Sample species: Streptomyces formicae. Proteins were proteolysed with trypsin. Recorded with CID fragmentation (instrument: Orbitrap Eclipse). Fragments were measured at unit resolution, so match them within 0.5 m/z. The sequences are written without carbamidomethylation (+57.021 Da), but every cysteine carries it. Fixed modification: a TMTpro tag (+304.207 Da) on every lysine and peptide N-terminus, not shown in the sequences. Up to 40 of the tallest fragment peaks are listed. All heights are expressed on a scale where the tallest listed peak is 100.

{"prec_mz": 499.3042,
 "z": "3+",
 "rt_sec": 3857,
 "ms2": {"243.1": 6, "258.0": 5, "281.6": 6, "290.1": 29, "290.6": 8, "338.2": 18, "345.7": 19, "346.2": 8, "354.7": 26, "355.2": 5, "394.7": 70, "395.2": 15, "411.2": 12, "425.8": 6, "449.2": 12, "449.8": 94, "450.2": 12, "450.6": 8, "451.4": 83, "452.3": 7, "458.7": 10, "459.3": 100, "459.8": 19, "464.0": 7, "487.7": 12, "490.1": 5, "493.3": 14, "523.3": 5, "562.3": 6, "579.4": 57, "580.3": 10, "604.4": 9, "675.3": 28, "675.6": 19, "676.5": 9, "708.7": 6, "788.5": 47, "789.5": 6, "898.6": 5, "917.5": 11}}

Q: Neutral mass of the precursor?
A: M = (m/z − 1.00728) × 3 = 1494.891 Da.

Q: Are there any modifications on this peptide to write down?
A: No, nothing to report.

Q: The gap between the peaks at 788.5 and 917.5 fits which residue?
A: The separation is 129.0, consistent with glutamate (E) at residue mass 129.0.

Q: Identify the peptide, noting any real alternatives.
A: VEAALEQK, probability 0.99

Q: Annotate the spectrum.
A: y1 at 451.4, y2 at 579.4, y3++ at 354.7, y4++ at 411.2, b3 at 604.4, b4 at 675.3, b4++ at 338.2, b5 at 788.5, b5++ at 394.7, b6 at 917.5, b6++ at 459.3, b7++ at 523.3, y2-NH3 at 562.3, prec-H2O+++ at 493.3, y1 isotope at 452.3, y2 isotope at 580.3, b5 isotope at 789.5